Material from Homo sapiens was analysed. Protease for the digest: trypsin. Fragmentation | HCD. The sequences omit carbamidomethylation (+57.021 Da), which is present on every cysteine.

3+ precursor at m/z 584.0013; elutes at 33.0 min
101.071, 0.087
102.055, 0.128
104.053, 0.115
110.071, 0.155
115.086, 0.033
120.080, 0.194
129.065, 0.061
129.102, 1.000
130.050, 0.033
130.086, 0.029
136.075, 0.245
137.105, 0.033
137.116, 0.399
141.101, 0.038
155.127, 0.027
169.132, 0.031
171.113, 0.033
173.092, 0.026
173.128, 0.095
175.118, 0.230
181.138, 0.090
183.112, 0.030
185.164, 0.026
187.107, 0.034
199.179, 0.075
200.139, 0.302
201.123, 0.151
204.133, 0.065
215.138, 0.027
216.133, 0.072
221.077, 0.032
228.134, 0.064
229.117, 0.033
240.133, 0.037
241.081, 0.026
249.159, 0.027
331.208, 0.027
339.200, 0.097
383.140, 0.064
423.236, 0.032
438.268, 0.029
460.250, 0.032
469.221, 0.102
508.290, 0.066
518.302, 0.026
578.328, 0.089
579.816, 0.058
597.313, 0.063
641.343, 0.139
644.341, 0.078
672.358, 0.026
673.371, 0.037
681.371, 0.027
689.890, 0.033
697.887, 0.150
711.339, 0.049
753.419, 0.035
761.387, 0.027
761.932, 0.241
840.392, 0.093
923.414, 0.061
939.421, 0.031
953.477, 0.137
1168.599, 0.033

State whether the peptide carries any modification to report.
No reportable modification.

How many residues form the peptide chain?
Number of residues: 15.

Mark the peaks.
mz,ion
102.055,immonium E
110.071,immonium H
175.118,y1
200.139,a2
228.134,b2
331.208,y3
339.200,b3-NH3
460.250,y4
508.290,y13 3+
578.328,p-NH3 3+
597.313,y5
641.343,y11 2+
697.887,y12 2+
711.339,y6
753.419,y13-NH3 2+
761.932,y13 2+
840.392,y7
953.477,y8
1168.599,y10

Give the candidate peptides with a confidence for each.
NIKIISKIENHEGVR
Confidence in the match: 99%
Not ruled out: none in contention